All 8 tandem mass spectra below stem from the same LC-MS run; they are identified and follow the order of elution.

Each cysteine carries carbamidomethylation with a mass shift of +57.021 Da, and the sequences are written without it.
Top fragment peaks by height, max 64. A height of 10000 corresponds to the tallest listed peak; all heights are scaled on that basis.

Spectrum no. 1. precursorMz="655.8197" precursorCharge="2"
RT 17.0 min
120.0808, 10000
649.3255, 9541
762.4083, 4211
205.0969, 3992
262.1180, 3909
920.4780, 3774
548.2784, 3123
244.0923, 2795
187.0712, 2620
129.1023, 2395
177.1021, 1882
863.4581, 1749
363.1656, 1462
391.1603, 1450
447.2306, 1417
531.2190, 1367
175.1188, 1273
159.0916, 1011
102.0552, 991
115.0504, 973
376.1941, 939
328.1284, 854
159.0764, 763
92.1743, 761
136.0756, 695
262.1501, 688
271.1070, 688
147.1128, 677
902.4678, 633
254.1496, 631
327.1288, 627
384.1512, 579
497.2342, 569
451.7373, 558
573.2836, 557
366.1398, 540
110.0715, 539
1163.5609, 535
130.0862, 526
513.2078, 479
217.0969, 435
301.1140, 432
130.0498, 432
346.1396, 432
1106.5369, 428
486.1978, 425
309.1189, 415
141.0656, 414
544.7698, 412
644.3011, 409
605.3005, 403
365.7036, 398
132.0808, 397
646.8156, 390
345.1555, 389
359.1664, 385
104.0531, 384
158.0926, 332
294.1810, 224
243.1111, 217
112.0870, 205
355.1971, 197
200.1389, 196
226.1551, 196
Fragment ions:
- imm. F, 120.0808
- y6, 649.3255
- y7, 762.4083
- b2, 205.0969
- b3, 262.1180
- y9, 920.4780
- y5, 548.2784
- int. GGE, 244.0923
- int. GE, 187.0712
- a2, 177.1021
- y8, 863.4581
- a4, 363.1656
- b4, 391.1603
- y4, 447.2306
- b6-H2O, 531.2190
- y1, 175.1188
- imm. E, 102.0552
- int. GG, 115.0504
- y3, 376.1941
- int. GT, 159.0764
- y2, 262.1501
- y9-H2O, 902.4678
- y9-H2O(2+), 451.7373
- y12-H2O(2+), 573.2836
- y12, 1163.5609
- int. GGEG, 301.1140
- y11, 1106.5369
- int. GT-H2O, 141.0656
- y11-H2O(2+), 544.7698
- b7-H2O, 644.3011
- parent-H2O(2+), 646.8156
- y3-NH3, 359.1664
- y1-NH3, 158.0926
- imm. R-NH3, 112.0870
Best candidate: FGGEGTITTANSR (99%)
Backbone bonds with an ion: 12 of 12; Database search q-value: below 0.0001; Taxon: Aliivibrio salmonicida; Precursor neutral mass: 1309.625 Da; Order not shown by the fragments: none

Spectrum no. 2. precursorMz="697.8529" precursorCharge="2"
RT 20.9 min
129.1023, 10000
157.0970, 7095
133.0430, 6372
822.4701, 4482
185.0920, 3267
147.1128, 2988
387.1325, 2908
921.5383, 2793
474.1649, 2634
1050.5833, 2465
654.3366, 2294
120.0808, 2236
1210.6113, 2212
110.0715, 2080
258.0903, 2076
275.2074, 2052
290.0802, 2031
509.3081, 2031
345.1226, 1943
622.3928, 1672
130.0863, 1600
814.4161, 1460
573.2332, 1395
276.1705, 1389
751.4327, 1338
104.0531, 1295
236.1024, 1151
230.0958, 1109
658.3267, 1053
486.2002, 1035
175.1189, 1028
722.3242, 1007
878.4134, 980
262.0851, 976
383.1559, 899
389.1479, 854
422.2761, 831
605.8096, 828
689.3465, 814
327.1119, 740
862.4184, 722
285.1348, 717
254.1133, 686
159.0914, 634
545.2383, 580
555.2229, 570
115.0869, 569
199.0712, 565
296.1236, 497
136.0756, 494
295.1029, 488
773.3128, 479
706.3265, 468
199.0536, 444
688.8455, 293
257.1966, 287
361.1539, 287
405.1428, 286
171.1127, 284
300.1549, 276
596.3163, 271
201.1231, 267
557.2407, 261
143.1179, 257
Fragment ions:
- y1-H2O, 129.1023
- a2, 157.0970
- imm. C(cam), 133.0430
- y7, 822.4701
- b2, 185.0920
- y1, 147.1128
- int. PCE, 387.1325
- y8, 921.5383
- b4, 474.1649
- y9, 1050.5833
- y11(2+), 654.3366
- imm. F, 120.0808
- y10, 1210.6113
- int. PC, 258.0903
- y2, 275.2074
- int. CE, 290.0802
- y4, 509.3081
- b3, 345.1226
- y5, 622.3928
- y1-NH3, 130.0863
- b5, 573.2332
- int. FK, 276.1705
- y6, 751.4327
- int. PC-CO, 230.0958
- int. PCEV, 486.2002
- int. CE-CO, 262.0851
- int. CEV, 389.1479
- y3, 422.2761
- y10(2+), 605.8096
- b3-H2O, 327.1119
- a5, 545.2383
- b5-H2O, 555.2229
- b7, 773.3128
- parent-H2O(2+), 688.8455
- y2-H2O, 257.1966
- int. VA, 171.1127
- int. EVA, 300.1549
- int. IS, 201.1231
- int. PCEVA, 557.2407
- int. VA-CO, 143.1179
Best candidate: SPCEVAEISFKK (99%)
Backbone bonds with an ion: 11 of 11; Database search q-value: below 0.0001; Taxon: Aliivibrio salmonicida; Precursor neutral mass: 1393.691 Da; Order not shown by the fragments: none

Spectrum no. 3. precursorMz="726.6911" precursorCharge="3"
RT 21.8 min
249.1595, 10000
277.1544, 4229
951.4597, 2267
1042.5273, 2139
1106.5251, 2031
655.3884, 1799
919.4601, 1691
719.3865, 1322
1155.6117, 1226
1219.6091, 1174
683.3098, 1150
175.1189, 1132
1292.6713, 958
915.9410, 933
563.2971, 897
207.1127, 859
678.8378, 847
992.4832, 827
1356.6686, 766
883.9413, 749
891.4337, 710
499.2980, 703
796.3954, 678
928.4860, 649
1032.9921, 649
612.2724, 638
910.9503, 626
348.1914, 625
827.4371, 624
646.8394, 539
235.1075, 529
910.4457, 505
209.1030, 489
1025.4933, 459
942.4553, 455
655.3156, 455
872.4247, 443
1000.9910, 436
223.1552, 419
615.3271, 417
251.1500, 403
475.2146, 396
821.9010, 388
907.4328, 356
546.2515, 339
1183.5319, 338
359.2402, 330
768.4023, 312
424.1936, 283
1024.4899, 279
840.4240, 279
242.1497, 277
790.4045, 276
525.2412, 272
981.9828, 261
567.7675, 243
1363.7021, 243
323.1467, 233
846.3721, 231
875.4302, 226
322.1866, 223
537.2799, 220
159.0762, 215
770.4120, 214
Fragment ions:
- a2, 249.1595
- b2, 277.1544
- y19(2+), 951.4597
- y11-CH4SO, 1042.5273
- y11, 1106.5251
- y7-CH4SO, 655.3884
- y19-CH4SO(2+), 919.4601
- y7, 719.3865
- y12-CH4SO, 1155.6117
- y12, 1219.6091
- y1, 175.1189
- y13-CH4SO, 1292.6713
- y18(2+), 915.9410
- y5, 563.2971
- int. YA-CO, 207.1127
- y13(2+), 678.8378
- y10, 992.4832
- y13, 1356.6686
- y18-CH4SO(2+), 883.9413
- y9, 891.4337
- y5-CH4SO, 499.2980
- y10-CH4SO, 928.4860
- y20(2+), 1032.9921
- b3, 348.1914
- y9-CH4SO, 827.4371
- y13-CH4SO(2+), 646.8394
- int. YA, 235.1075
- int. AH, 209.1030
- y19-H2O(2+), 942.4553
- y17(2+), 872.4247
- y20-CH4SO(2+), 1000.9910
- int. HI-CO, 223.1552
- int. HI, 251.1500
- y16(2+), 821.9010
- y18-NH3(2+), 907.4328
- y3, 359.2402
- int. TNAH, 424.1936
- y17-CH4SO(2+), 840.4240
- y14-CH4SO, 1363.7021
- int. NAH, 323.1467
- int. AHI, 322.1866
- int. AS, 159.0762
- y8-CH4SO, 770.4120
Best candidate: IYASTTNAHINTGDGVGM(+15.99)AIR (99%)
Backbone bonds with an ion: 14 of 20; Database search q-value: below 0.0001; Taxon: Aliivibrio salmonicida; Precursor neutral mass: 2177.051 Da; Order not shown by the fragments: T6-A8, G13-D14, G15-V16, G17-M18, A19-I20

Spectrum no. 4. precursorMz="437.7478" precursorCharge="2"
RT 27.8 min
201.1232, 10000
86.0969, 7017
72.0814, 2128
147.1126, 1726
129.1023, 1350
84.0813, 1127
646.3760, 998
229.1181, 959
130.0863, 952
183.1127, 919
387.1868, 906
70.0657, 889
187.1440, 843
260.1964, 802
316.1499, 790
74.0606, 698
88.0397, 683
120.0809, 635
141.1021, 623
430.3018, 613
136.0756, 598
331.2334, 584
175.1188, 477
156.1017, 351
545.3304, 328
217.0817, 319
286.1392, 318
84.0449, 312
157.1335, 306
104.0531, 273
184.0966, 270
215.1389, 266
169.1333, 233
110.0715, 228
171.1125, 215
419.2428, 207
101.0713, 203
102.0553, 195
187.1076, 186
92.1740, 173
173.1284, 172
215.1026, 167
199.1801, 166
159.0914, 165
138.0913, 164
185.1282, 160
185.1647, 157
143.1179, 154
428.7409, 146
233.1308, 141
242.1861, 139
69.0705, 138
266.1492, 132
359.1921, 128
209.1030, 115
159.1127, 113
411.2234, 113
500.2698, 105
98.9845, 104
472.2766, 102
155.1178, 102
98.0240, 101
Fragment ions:
- a2, 201.1232
- imm. L/I, 86.0969
- imm. V, 72.0814
- y1, 147.1126
- y1-H2O, 129.1023
- imm. K-NH3, 84.0813
- y6, 646.3760
- b2, 229.1181
- y1-NH3, 130.0863
- int. TDVA, 387.1868
- int. LT-CO, 187.1440
- y2, 260.1964
- int. TDV, 316.1499
- imm. T, 74.0606
- a1, 88.0397
- y4, 430.3018
- y3, 331.2334
- y5, 545.3304
- int. TD, 217.0817
- int. DVA, 286.1392
- int. AI-CO, 157.1335
- int. LT, 215.1389
- int. VA, 171.1125
- int. DV-CO, 187.1076
- int. DV, 215.1026
- int. AI, 185.1282
- int. VA-CO, 143.1179
- parent-H2O(2+), 428.7409
- y2-H2O, 242.1861
Best candidate: DLTDVAIK (99%)
Backbone bonds with an ion: 6 of 7; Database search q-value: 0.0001; Taxon: Aliivibrio salmonicida; Precursor neutral mass: 873.481 Da; Order not shown by the fragments: D1-L2

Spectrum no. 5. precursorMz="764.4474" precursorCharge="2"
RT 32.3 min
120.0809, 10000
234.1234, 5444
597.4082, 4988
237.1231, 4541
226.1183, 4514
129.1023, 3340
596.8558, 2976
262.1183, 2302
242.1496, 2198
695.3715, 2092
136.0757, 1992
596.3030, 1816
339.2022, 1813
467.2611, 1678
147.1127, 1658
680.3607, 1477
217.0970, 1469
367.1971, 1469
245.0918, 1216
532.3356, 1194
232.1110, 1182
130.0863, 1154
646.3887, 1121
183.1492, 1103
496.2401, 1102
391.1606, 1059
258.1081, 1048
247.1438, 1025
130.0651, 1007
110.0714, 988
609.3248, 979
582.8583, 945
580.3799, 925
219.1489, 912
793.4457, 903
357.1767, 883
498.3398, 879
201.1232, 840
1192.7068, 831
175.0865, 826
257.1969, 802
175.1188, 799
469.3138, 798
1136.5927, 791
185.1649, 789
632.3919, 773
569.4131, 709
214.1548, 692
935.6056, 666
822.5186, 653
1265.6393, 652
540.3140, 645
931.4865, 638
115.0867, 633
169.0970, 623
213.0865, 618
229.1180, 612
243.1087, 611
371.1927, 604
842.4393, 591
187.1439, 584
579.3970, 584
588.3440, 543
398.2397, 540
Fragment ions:
- imm. F, 120.0809
- b5, 597.4082
- y2, 237.1231
- b10(2+), 596.8558
- int. PQLQEV, 695.3715
- int. PQLQE, 596.3030
- int. PQL, 339.2022
- int. PQLQ, 467.2611
- b9(2+), 532.3356
- b11(2+), 646.3887
- b5-NH3, 580.3799
- int. QEV, 357.1767
- b4, 498.3398
- b10, 1192.7068
- b2, 257.1969
- int. KQIV, 469.3138
- a5, 569.4131
- b8, 935.6056
- b7, 822.5186
- y8, 931.4865
- int. LQE, 371.1927
- b5-H2O, 579.3970
- b10-NH3(2+), 588.3440
Best candidate: KKQIVPQLQEVFA (99%)
Backbone bonds with an ion: 8 of 12; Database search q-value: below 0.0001; Taxon: Aliivibrio salmonicida; Precursor neutral mass: 1526.880 Da; Order not shown by the fragments: Q3-I4, P6-Q7, F12-A13
Probable second peptide in the scan: NFETNQLALEGYK (2+, m/z 763.88): y1 147.1127, b2 262.1183, y3 367.1971, b3 391.1606, y4 496.2401, y5 609.3248, y6 680.3607, y7 793.4457, y10 1136.5927, y11 1265.6393

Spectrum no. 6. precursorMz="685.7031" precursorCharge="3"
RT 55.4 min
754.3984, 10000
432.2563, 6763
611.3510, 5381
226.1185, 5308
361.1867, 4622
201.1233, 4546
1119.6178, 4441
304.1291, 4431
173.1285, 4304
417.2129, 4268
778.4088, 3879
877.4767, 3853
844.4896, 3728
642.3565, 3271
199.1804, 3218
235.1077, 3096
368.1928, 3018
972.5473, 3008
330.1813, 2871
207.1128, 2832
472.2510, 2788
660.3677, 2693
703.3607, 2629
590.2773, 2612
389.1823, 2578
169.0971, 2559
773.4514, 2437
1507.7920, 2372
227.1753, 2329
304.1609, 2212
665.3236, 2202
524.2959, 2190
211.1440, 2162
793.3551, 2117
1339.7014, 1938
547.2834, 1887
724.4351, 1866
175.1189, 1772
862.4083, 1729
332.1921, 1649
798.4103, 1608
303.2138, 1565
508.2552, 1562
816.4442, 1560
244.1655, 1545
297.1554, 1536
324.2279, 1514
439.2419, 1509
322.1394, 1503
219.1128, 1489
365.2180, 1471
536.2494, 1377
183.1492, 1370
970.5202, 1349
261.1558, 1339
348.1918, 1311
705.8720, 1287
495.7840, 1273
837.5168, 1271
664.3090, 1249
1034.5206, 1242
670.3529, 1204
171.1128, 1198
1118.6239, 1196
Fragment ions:
- y13(2+), 754.3984
- y3, 432.2563
- int. PAG, 226.1185
- b2, 201.1233
- y9, 1119.6178
- int. SFS-H2O, 304.1291
- a2, 173.1285
- b4-H2O, 417.2129
- y7, 844.4896
- y5-H2O, 642.3565
- y8, 972.5473
- b3-H2O, 330.1813
- y5, 660.3677
- int. PAGY, 389.1823
- y6, 773.4514
- y13, 1507.7920
- y11, 1339.7014
- y4, 547.2834
- y2, 303.2138
- int. SFS, 322.1394
- int. PAGYF, 536.2494
- b3, 348.1918
- y12(2+), 705.8720
- int. PAGYFQ, 664.3090
- y11(2+), 670.3529
Best candidate: LSFSIPAGYFQAILDERK (99%)
Backbone bonds with an ion: 13 of 17; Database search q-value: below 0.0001; Taxon: Aliivibrio salmonicida; Precursor neutral mass: 2054.087 Da; Order not shown by the fragments: L1-S2, S4-I5, G8-Y9, R17-K18
Probable second peptide in the scan: HVLEADLVIGAVLIPGAAAPK (3+, m/z 685.41): y2 244.1655, y7 611.3510, b6 665.3236, y8 724.4351, b7 778.4088, y9 837.5168, b8 877.4767, b11 1118.6239

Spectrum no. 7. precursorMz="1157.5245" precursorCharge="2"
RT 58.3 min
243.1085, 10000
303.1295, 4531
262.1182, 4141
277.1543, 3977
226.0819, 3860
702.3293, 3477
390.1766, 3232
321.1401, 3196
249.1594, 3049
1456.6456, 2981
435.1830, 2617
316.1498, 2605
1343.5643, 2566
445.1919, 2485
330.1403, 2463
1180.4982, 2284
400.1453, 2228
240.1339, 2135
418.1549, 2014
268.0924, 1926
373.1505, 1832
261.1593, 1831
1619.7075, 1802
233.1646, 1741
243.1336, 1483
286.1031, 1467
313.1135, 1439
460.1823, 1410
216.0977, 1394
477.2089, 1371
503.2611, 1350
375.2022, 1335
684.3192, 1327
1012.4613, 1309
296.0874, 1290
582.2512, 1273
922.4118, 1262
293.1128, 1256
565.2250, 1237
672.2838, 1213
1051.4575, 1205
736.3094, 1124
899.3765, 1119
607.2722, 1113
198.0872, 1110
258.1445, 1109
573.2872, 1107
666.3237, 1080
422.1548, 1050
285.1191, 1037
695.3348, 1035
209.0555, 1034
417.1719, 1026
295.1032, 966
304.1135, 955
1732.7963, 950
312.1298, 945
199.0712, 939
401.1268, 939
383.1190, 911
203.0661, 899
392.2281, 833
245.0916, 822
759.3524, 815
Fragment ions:
- y3-H2O, 303.1295
- b6, 702.3293
- int. FNQ, 390.1766
- y3, 321.1401
- b12, 1456.6456
- y4, 435.1830
- b3, 316.1498
- b11, 1343.5643
- b4, 445.1919
- int. NQS, 330.1403
- b10, 1180.4982
- y4-NH3, 418.1549
- b13, 1619.7075
- int. FNQS, 477.2089
- int. LFNQ, 503.2611
- int. LFN, 375.2022
- b6-H2O, 684.3192
- y5, 582.2512
- b8, 922.4118
- y5-NH3, 565.2250
- b11(2+), 672.2838
- b9, 1051.4575
- b5, 573.2872
- int. YEE, 422.1548
- y6, 695.3348
- y4-H2O, 417.1719
- y3-NH3, 304.1135
- b14, 1732.7963
- int. NQS-H2O, 312.1298
- b2, 203.0661
- b7, 759.3524
Best candidate: SDLEKEGYEEYLYLFNQSS (99%)
Backbone bonds with an ion: 15 of 18; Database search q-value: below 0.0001; Taxon: Aliivibrio salmonicida; Precursor neutral mass: 2313.034 Da; Order not shown by the fragments: S1-D2, Q17-S19

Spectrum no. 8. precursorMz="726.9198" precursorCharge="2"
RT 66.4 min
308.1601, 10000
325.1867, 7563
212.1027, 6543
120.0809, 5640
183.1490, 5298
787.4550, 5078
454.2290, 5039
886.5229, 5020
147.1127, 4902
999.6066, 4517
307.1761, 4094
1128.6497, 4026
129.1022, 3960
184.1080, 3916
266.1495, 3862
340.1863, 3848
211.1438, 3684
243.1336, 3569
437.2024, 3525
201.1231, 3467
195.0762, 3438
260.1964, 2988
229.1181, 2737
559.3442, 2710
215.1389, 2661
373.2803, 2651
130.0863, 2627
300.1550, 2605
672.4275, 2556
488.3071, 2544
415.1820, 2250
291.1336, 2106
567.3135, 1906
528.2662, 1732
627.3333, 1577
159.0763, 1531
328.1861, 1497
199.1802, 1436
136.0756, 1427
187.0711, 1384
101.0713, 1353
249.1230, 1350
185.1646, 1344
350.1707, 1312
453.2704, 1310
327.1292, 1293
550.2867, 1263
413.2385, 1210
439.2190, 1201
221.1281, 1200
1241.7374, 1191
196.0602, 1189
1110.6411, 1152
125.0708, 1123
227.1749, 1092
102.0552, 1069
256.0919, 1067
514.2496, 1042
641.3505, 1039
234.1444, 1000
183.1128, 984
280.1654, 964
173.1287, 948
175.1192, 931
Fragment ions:
- b3-NH3, 308.1601
- b3, 325.1867
- b2, 212.1027
- int. PL-CO, 183.1490
- y7, 787.4550
- b4, 454.2290
- y8, 886.5229
- y1, 147.1127
- y9, 999.6066
- b3-H2O, 307.1761
- y10, 1128.6497
- y1-H2O, 129.1022
- a2, 184.1080
- int. PLE, 340.1863
- int. PL, 211.1438
- int. LE, 243.1336
- b4-NH3, 437.2024
- int. DI-CO, 201.1231
- b2-NH3, 195.0762
- y2, 260.1964
- int. DI, 229.1181
- y5, 559.3442
- int. LE-CO, 215.1389
- y3, 373.2803
- y1-NH3, 130.0863
- int. DIA, 300.1550
- y6, 672.4275
- y4, 488.3071
- int. DIAD, 415.1820
- b5, 567.3135
- int. AD-CO, 159.0763
- int. LVD, 328.1861
- int. LL-CO, 199.1802
- int. AD, 187.0711
- int. PLEL, 453.2704
- b5-NH3, 550.2867
- int. IADL, 413.2385
- y11, 1241.7374
- y10-H2O, 1110.6411
- int. LL, 227.1749
- imm. E, 102.0552
Best candidate: NPLELVDIADLLK (99%)
Backbone bonds with an ion: 11 of 12; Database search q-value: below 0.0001; Taxon: Aliivibrio salmonicida; Precursor neutral mass: 1451.825 Da; Order not shown by the fragments: N1-P2

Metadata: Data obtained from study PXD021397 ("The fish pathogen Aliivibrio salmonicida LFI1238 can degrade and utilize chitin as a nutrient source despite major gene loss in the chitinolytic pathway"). The sample was taken from Aliivibrio salmonicida LFI1238. Sample details: strain: LFI1238; medium: minimal medium with 1% beta-chitin as sole carbon source; time: mid-exponential phase. Proteolysis was carried out with trypsin. How were the spectra acquired? On Q Exactive, using HCD.